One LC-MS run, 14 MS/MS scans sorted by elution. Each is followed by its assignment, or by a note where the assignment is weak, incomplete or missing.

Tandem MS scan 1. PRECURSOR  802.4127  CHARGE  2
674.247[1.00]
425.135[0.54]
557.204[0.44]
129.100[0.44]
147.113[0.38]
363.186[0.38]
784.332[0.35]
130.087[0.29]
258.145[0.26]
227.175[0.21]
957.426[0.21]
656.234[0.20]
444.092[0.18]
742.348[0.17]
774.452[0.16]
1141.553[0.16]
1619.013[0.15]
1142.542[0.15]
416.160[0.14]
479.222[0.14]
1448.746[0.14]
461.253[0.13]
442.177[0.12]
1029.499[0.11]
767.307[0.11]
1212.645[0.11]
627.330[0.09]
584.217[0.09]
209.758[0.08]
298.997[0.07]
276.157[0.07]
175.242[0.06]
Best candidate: INRAGDDASGLAVSEK isolated at M+1
Confidence: 0.90
Could also be: -
Cleavages seen: 7 of 15
Matched peaks: 147.11 y1, 363.19 y3, 130.09 y1-NH3, 258.15 y2-H2O, 957.43 b10, 742.35 b7, 1141.55 b12, 479.22 b10²⁺, 627.33 b6, 276.16 y2

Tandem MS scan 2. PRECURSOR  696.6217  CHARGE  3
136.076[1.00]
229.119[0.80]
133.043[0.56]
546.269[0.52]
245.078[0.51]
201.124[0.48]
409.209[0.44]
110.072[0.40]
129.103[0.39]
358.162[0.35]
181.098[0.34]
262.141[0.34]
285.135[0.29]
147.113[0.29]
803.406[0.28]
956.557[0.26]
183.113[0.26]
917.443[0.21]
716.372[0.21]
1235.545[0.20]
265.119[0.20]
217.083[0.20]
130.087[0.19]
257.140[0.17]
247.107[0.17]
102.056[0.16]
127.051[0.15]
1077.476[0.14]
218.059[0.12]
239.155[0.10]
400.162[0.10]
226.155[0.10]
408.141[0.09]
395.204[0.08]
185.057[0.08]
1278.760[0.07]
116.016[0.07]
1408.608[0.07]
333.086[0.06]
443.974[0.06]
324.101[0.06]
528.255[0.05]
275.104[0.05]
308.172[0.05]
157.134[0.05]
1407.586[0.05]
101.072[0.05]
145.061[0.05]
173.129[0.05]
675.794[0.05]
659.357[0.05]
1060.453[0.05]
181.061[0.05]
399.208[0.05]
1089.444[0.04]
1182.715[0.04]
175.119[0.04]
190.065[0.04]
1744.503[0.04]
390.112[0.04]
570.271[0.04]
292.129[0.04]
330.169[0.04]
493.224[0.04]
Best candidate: IDEYC(cam)GN(deam)GTC(cam)NSGIHFDK
Confidence: 0.90
Could also be: -
Precursor error: +3.5 ppm
Cleavages seen: 14 of 17
Matched peaks: 136.08 imm. Y, 229.12 b2, 133.04 imm. C(cam), 546.27 y4, 245.08 internal DE, 201.12 a2, 409.21 y3, 110.07 imm. H, 129.10 y1-H2O, 358.16 b3, 262.14 y2, 285.14 internal HF, 147.11 y1, 803.41 y7, 917.44 y8, 716.37 y6, 1235.55 y11, 217.08 internal DE-CO, 130.09 y1-NH3, 257.14 internal HF-CO, 102.06 imm. E, 127.05 internal SG-H2O, 1077.48 y9, 218.06 internal C(cam)G, 400.16 internal HFD, 408.14 internal DEY, 395.20 internal SGIH, 333.09 internal C(cam)GN(deam), 324.10 internal YC(cam), 528.26 y4-H2O, 308.17 internal GIH, 1407.59 y13, 145.06 internal SG, 675.79 y12²⁺, 659.36 y5, 1060.45 y9-NH3, 190.07 internal C(cam)G-CO, 330.17 a3

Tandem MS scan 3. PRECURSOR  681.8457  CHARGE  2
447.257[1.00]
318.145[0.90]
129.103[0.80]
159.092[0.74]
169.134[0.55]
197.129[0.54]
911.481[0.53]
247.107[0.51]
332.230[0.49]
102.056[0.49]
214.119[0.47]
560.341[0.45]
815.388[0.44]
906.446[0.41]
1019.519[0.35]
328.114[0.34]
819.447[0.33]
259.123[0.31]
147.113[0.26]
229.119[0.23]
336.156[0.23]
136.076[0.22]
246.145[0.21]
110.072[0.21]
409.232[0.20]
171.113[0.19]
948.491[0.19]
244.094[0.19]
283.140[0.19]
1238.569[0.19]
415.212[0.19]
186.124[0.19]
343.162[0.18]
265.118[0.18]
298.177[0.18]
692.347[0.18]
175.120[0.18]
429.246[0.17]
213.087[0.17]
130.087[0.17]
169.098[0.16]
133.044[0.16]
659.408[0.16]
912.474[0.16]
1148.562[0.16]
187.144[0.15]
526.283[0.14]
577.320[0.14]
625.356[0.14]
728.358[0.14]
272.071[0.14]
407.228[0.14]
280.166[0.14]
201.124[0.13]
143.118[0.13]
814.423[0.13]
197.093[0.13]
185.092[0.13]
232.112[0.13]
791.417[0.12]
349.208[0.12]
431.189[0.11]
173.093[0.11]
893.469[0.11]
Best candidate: VNEIDVDLDTTK isolated at M+1
Confidence: 0.99
Could also be: -
Cleavages seen: 8 of 11
Matched peaks: 129.10 y1-H2O, 102.06 imm. E, 214.12 b2, 906.45 y8, 1019.52 y9, 147.11 y1, 186.12 a2, 343.16 b3, 692.35 y6, 130.09 y1-NH3, 1148.56 y10, 577.32 y5, 197.09 b2-NH3, 791.42 y7, 349.21 y3

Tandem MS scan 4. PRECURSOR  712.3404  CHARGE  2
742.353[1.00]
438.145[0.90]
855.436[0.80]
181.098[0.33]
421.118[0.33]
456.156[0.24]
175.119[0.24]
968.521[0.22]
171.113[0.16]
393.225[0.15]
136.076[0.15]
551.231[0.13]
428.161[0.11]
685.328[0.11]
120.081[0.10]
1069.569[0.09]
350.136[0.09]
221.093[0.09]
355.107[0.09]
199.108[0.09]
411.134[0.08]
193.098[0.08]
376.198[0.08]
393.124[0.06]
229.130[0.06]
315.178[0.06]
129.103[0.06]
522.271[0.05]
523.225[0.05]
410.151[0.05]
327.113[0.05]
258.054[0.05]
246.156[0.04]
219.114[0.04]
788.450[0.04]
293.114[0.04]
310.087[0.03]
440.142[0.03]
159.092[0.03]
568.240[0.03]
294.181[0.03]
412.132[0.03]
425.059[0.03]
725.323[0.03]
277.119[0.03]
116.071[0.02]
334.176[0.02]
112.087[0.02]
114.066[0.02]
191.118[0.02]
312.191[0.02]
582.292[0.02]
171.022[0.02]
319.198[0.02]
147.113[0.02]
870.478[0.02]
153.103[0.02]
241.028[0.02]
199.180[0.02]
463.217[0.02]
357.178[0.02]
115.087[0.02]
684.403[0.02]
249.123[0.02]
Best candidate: C(cam)N(-nh3)PTLLGYEFAR
Confidence: 0.75
Could also be: -
Matched peaks: 742.35 y6, 438.15 b4-H2O, 855.44 y7, 181.10 internal PT-H2O, 456.16 b4, 175.12 y1, 968.52 y8, 171.11 internal LG, 393.23 y3, 136.08 imm. Y, 551.23 b5-H2O, 428.16 a4, 685.33 y5, 120.08 imm. F, 1069.57 y9, 350.14 internal GYE, 221.09 internal GY, 355.11 b3, 199.11 internal PT, 193.10 internal GY-CO, 376.20 y3-NH3, 229.13 y2-NH3, 522.27 y4, 327.11 a3, 258.05 b2, 246.16 y2, 219.11 internal FA, 293.11 internal YE, 294.18 internal PTL-H2O, 725.32 y6-NH3, 277.12 internal EF, 334.18 internal LGY, 112.09 imm. R-NH3, 191.12 internal FA-CO, 312.19 internal PTL, 241.03 b2-NH3, 463.22 internal LGYE, 249.12 internal EF-CO

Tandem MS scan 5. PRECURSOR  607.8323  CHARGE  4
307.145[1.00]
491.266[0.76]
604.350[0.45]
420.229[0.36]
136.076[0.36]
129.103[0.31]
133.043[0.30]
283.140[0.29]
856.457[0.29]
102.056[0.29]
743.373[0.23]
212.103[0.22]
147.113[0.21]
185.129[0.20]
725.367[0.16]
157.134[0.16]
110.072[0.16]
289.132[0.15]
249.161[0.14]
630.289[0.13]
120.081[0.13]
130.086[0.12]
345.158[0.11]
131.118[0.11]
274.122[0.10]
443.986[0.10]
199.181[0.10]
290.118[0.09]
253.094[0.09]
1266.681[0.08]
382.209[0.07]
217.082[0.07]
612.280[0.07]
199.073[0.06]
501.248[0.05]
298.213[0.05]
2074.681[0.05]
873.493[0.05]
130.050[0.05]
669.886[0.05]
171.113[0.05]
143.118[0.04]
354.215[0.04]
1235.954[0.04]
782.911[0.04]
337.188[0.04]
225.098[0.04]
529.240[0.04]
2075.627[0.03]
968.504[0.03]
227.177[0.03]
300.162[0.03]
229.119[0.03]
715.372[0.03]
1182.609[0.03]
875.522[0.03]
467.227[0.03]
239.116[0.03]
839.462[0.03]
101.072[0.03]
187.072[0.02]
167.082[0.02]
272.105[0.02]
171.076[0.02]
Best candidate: YIDHTLLKPNAVESEIIALC(cam)K isolated at M+1
Confidence: 0.99
Could also be: -
Cleavages seen: 10 of 20
Matched peaks: 307.15 y2, 491.27 y4, 604.35 y5, 420.23 y3, 136.08 imm. Y, 129.10 y1-H2O, 133.04 imm. C(cam), 283.14 internal PNA, 856.46 b7, 102.06 imm. E, 743.37 b6, 212.10 internal PN, 147.11 y1, 185.13 internal IA, 725.37 b6-H2O, 157.13 internal IA-CO, 110.07 imm. H, 289.13 y2-H2O, 249.16 a2, 630.29 b5, 130.09 y1-NH3, 345.16 internal ALC(cam), 274.12 internal LC(cam), 199.18 internal LL-CO, 290.12 y2-NH3, 253.09 internal DH, 1266.68 b11, 382.21 internal PNAV, 217.08 internal ES, 612.28 b5-H2O, 199.07 internal ES-H2O, 501.25 a4, 298.21 internal IIA, 171.11 internal AV, 143.12 internal AV-CO, 782.91 b14-NH3²⁺, 225.10 internal DH-CO, 529.24 b4, 227.18 internal LL, 229.12 internal ID, 467.23 internal IDHT, 239.12 internal HT

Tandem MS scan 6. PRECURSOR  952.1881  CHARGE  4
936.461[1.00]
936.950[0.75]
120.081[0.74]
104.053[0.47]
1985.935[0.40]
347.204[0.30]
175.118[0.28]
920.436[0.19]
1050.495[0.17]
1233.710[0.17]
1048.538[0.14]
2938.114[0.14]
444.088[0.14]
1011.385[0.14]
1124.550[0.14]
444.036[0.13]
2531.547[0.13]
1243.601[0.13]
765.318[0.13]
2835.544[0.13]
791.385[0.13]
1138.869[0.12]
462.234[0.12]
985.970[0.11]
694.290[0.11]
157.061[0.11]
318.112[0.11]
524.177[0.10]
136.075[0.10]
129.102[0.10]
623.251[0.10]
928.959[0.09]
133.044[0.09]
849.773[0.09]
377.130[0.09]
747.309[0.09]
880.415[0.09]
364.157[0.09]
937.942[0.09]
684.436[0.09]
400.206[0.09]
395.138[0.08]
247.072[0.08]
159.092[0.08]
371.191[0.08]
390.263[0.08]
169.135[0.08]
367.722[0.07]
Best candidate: C(cam)SFEVAAMDLGMGSTFLDPVSSQMGHKESIEDTAR isolated at M+2
Confidence: 0.90
Could also be: -
Cleavages seen: 14 of 34
Matched peaks: 936.46 y17²⁺, 120.08 imm. F, 104.05 imm. M, 347.20 y3, 175.12 y1, 920.44 y8, 1050.50 y19²⁺, 1048.54 y9, 1011.39 b9, 765.32 b7, 791.39 y7, 462.23 y4, 694.29 b6, 318.11 internal AMD, 524.18 b4, 623.25 b5, 133.04 a1, 377.13 b3-H2O, 747.31 b7-H2O, 395.14 b3, 247.07 internal MD, 371.19 internal EVAA

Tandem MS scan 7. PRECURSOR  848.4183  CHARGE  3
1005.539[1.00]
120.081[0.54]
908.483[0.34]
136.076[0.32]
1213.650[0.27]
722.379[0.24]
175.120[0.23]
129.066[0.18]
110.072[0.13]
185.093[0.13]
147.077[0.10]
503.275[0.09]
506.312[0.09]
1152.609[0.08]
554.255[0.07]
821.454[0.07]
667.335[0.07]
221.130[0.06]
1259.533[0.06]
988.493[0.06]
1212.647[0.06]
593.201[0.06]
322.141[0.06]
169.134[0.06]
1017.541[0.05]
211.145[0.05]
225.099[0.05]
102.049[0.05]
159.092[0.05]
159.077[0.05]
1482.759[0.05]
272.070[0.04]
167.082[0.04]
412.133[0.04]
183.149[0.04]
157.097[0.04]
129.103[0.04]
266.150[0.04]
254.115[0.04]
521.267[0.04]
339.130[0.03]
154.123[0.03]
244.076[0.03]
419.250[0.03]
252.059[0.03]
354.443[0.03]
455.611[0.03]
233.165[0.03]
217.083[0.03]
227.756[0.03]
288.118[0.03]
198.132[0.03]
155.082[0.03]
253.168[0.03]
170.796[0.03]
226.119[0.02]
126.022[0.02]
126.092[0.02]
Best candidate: EC(cam)TGYLLSHTDLFPSVSEAFLR isolated at M+1
Confidence: 0.90
Could also be: -
Cleavages seen: 7 of 21
Matched peaks: 1005.54 y9, 120.08 imm. F, 908.48 y8, 136.08 imm. Y, 722.38 y6, 175.12 y1, 110.07 imm. H, 185.09 internal PS, 503.28 y9²⁺, 506.31 y4, 1152.61 y10, 821.45 y7, 1259.53 b11-H2O, 593.20 b5-H2O, 322.14 internal TGY, 225.10 internal SH, 159.08 internal TG, 272.07 b2-H2O, 167.08 internal PS-H2O, 157.10 internal PS-CO, 217.08 internal TD, 288.12 internal SEA

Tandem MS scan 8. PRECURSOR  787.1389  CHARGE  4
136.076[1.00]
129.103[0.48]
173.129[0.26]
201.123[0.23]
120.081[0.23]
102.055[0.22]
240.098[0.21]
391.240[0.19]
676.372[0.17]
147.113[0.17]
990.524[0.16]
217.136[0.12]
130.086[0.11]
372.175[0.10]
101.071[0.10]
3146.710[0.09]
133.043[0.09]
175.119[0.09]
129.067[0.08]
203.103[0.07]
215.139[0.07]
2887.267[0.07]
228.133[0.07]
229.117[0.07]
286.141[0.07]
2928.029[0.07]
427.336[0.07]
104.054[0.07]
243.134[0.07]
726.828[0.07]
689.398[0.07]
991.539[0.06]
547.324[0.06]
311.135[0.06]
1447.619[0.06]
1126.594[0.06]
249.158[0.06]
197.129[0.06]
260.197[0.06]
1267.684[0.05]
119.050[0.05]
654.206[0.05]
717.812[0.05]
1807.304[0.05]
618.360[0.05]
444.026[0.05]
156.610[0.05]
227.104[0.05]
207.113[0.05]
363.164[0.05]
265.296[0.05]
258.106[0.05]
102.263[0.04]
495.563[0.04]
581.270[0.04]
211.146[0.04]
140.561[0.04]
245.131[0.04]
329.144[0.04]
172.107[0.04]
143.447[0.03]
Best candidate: KNDKNSESDSMITVEQAYLNSIEGVMIK isolated at M+2
Confidence: 0.40
Could also be: KN(deam)DKNSESDSMITVEQAYLNSIEGVMIK isolated at M+1 (prob. 0.10); KNDKN(deam)SESDSMITVEQAYLNSIEGVMIK isolated at M+1 (prob. 0.05)
The extra dalton could be deamidation or an isotope peak.
Matched peaks, taking the likeliest candidate: 136.08 imm. Y, 129.10 y1-H2O, 102.06 imm. E, 391.24 y3, 676.37 y6, 147.11 y1, 990.52 y9, 130.09 y1-NH3, 101.07 imm. Q, 286.14 internal EGV, 104.05 imm. M, 547.32 y5, 311.14 internal EQA-H2O, 260.20 y2, 363.16 internal QAY, 329.14 internal EQA

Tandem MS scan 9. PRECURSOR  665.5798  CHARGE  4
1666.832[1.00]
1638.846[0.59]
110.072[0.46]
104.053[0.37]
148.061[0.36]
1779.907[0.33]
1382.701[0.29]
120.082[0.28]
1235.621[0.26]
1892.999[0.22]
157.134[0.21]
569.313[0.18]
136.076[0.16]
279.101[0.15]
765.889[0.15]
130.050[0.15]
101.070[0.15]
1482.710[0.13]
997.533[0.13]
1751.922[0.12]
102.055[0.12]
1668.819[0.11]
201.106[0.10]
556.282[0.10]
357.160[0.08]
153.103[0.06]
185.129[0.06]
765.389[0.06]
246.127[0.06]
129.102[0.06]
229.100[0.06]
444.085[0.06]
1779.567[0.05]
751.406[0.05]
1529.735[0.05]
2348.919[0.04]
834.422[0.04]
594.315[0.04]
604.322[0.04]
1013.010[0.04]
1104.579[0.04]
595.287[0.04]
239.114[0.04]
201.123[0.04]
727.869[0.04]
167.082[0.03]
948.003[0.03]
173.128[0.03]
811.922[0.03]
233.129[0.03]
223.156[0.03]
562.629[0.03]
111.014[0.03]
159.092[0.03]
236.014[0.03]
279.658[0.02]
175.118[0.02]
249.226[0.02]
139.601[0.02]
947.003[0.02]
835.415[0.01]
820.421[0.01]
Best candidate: AITLRPETDTHFFHIIMPMQME isolated at M+1
Confidence: 0.90
Could also be: -
Cleavages seen: 10 of 21
Matched peaks: 1666.83 b14, 1638.85 a14, 110.07 imm. H, 104.05 imm. M, 148.06 y1, 1779.91 b15, 1382.70 b12, 120.08 imm. F, 1235.62 b11, 1893.00 b16, 157.13 a2, 279.10 y2, 765.89 b13²⁺ 13C, 130.05 y1-H2O, 101.07 imm. Q, 997.53 b9, 1751.92 a15, 102.06 imm. E, 201.11 internal MP-CO, 556.28 b14³⁺, 357.16 internal PMQ, 185.13 b2, 765.39 b13²⁺, 229.10 internal MP, 239.11 internal TH, 947.00 b16²⁺

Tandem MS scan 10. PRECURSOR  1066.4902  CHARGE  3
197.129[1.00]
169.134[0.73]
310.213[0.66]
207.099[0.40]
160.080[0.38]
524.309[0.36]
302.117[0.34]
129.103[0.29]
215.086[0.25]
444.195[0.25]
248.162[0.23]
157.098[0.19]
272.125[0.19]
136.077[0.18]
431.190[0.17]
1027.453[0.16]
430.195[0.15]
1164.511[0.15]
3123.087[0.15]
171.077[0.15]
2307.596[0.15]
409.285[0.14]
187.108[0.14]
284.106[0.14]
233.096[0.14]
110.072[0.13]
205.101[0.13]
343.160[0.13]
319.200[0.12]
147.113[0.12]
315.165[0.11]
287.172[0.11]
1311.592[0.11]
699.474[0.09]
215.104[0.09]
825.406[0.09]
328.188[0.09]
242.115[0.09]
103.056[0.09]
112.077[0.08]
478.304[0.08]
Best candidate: MTSAGVDVPVLVDMYFC(cam)FHSDGNAYTATK isolated at M+1
Confidence: 0.90
Could also be: -
Cleavages seen: 8 of 28
Matched peaks: 310.21 internal PVL, 524.31 internal PVLVD, 302.12 b3-H2O, 129.10 y1-H2O, 215.09 b2-H2O, 248.16 y2, 272.13 internal GVD, 136.08 imm. Y, 1027.45 y10, 1164.51 y11, 233.10 b2, 110.07 imm. H, 205.10 a2, 343.16 internal AGVD, 319.20 y3, 147.11 y1, 315.17 internal SAGV, 1311.59 y12, 825.41 y8, 328.19 internal LVD

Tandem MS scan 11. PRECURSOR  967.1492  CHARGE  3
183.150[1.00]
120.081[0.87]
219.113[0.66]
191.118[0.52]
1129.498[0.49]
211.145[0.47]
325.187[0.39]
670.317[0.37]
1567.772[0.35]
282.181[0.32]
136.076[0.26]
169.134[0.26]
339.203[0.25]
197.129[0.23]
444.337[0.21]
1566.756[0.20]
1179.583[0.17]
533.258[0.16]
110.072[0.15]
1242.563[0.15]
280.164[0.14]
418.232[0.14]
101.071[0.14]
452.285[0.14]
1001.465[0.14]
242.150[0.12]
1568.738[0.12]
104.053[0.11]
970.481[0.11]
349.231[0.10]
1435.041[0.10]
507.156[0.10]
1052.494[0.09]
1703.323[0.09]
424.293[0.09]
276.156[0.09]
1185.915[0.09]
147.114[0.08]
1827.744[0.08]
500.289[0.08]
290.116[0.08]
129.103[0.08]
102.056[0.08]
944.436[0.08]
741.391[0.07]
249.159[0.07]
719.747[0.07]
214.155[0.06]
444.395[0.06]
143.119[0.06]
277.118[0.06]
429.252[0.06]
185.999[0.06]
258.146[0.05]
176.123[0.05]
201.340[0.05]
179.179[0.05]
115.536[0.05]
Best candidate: FALPIAGLMSAMEPVQLADC(cam)IHDAAEK isolated at M+1
Confidence: 0.90
Could also be: -
Cleavages seen: 10 of 26
Matched peaks: 120.08 imm. F, 219.11 b2, 191.12 a2, 1129.50 y10, 325.19 internal PVQ, 670.32 y6, 1567.77 y14 13C, 282.18 internal ALP, 339.20 internal PIAG, 1566.76 y14, 533.26 y5, 110.07 imm. H, 1242.56 y11, 418.23 y4, 101.07 imm. Q, 452.29 internal PIAGL, 242.15 internal IAG, 104.05 imm. M, 276.16 y2, 147.11 y1, 290.12 internal MSA, 129.10 y1-H2O, 102.06 imm. E, 429.25 b4, 258.15 y2-H2O

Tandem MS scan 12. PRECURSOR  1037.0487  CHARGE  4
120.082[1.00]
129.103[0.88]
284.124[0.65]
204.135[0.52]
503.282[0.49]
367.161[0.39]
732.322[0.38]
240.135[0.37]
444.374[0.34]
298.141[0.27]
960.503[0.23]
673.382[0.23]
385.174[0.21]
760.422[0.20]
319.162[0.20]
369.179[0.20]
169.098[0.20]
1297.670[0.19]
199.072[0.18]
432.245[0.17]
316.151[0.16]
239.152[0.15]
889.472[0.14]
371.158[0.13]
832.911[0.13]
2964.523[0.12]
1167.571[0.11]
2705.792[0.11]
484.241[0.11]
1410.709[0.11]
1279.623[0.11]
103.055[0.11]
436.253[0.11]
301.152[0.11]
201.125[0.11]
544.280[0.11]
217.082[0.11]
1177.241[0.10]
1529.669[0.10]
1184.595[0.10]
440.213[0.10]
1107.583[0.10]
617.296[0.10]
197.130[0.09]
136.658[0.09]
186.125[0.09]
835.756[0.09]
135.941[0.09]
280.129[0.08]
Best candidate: QKPVPSGEFVDIPADTVIASIGEKIDTDLFAESGIALDGK isolated at M+2
Confidence: 0.90
Could also be: -
Cleavages seen: 12 of 39
Matched peaks: 120.08 imm. F, 129.10 y1-H2O, 284.12 internal PAD, 204.14 y2, 503.28 y5, 240.14 b2-NH3, 298.14 internal DTV-H2O, 960.50 y10, 673.38 y7, 385.17 internal PADT, 760.42 y8, 319.16 y3, 169.10 b3-NH3²⁺, 1297.67 b12, 199.07 internal DT-H2O, 432.25 y4, 316.15 internal DTV, 239.15 b2-H2O, 889.47 y9, 371.16 internal PSGE, 832.91 y16²⁺, 1167.57 b11-NH3, 484.24 internal PADTV, 436.25 b4-NH3, 301.15 y3-H2O, 201.13 internal TV, 217.08 internal DT, 1184.60 b11, 1107.58 y11, 617.30 internal PSGEFV, 197.13 internal PV, 186.13 y2-H2O

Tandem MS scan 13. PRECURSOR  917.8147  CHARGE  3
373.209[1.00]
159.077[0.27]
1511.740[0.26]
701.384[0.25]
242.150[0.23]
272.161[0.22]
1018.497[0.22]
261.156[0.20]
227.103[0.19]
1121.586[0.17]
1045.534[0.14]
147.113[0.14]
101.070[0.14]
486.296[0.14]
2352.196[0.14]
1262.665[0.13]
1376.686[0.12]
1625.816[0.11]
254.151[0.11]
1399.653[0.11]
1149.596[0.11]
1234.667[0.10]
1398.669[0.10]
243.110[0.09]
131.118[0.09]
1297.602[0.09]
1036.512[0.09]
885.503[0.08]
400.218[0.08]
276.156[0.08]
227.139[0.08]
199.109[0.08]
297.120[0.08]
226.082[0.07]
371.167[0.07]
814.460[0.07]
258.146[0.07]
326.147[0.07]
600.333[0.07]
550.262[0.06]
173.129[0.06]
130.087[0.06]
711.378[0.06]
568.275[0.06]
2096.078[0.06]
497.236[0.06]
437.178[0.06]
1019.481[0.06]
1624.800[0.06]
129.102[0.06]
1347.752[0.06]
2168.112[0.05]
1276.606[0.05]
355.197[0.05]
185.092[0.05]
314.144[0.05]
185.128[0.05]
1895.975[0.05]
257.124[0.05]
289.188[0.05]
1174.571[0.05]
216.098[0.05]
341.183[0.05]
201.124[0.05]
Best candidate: SALQNAASIASLLLTTEC(cam)AITNLPEK with a sodium ion in place of a proton (+21.982 Da) (unlocalised)
Confidence: 0.90
Could also be: -
Matched peaks: 373.21 y3, 159.08 b2, 1511.74 y13, 701.38 y6, 242.15 internal LQ, 272.16 b3, 227.10 internal PE, 1045.53 y9, 147.11 y1, 101.07 imm. Q, 486.30 y4, 2352.20 y22, 254.15 b3-H2O, 1398.67 y12, 243.11 internal QN, 1297.60 y11, 885.50 y8, 400.22 b4, 276.16 y2, 199.11 internal PE-CO, 814.46 y7, 258.15 y2-H2O, 600.33 y5, 173.13 internal SI-CO, 130.09 y1-NH3, 568.28 b6-NH3, 2096.08 y19, 497.24 b5-NH3, 1624.80 y14, 129.10 y1-H2O, 355.20 y3-H2O, 314.14 internal QNA, 185.13 internal AL, 1895.98 y17, 257.12 internal NAA, 216.10 internal TN, 201.12 internal SI

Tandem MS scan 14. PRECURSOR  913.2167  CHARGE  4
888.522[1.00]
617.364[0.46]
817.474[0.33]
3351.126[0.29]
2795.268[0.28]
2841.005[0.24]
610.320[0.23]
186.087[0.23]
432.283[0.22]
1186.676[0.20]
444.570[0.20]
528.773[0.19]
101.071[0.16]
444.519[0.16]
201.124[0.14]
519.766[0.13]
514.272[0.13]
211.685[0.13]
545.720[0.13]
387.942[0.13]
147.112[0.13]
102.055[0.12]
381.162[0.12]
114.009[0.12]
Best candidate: QLNTGIETQAASVAQ(deam)SSSSIEEMVANIASIGQTLAK isolated at M+1
Confidence: 0.20
Could also be: QLN(deam)TGIETQAASVAQSSSSIEEMVANIASIGQTLAK isolated at M+1 (prob. 0.15); QLNTGIETQAASVAQSSSSIEEMVANIASIGQTLAK isolated at M+2 (prob. 0.10); Q(deam)LNTGIETQAASVAQSSSSIEEMVANIASIGQTLAK isolated at M+1 (prob. 0.05)
The extra dalton could be deamidation or an isotope peak.
Matched peaks, taking the likeliest candidate: 888.52 y9, 617.36 y6, 817.47 y8, 610.32 b6-NH3, 186.09 internal AN, 432.28 y4, 1186.68 y12, 101.07 a1, 201.12 y2-NH3, 514.27 b5, 147.11 y1, 102.06 imm. E

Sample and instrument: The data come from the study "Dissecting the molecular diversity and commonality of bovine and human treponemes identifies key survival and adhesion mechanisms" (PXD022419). Experimental condition: material: cell pellet. Proteins were digested with trypsin. Run on Q Exactive.